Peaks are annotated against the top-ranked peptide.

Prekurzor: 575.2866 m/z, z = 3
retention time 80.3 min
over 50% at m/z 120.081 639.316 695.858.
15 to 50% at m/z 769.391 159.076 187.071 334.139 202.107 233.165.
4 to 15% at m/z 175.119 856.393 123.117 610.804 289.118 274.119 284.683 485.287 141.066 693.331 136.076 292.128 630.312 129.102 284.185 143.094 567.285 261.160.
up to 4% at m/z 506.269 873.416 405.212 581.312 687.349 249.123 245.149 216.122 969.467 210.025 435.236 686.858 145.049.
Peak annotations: 175.119: y1; 581.312: y4; 873.416: y6; 567.285: y8^2+; 610.804: y9^2+; 639.316: y10^2+; 695.858: y11^2+; 769.391: y12^2+; 187.071: b2; 334.139: b3; 693.331: y5-NH3; 856.393: y6-NH3; 969.467: y7-NH3; 630.312: y10-H2O^2+; 686.858: y11-H2O^2+; 687.349: y11-NH3^2+; 159.076: a2; 233.165: int(FL-CO); 261.160: int(FL); 274.119: int(GSF-H2O); 292.128: int(GSF); 405.212: int(FLGS); 120.081: Imm-F; 136.076: Imm-Y
Peptide candidates: {"DAFLGSFLYEYSRR": "99%"}
Mods: none
Theoretical neutral mass: 1722.8366 Da
Precursor mass error: +0.8 ppm
Backbone bonds with an ion: 8 of 13
Protein: Albumin (ALB, P02769)
Location: 347-360
Organism: Bos taurus
Observed mass: 1722.838 Da
Residues whose order the peaks leave open: D1-A2, F7-L8, Y9-E10, Y11-R13

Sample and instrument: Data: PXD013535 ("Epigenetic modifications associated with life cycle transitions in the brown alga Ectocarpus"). The sample was obtained from Ectocarpus siliculosus. The proteins had been digested by trypsin. Instrument used: Q Exactive HF-X. Fragmentation used: HCD.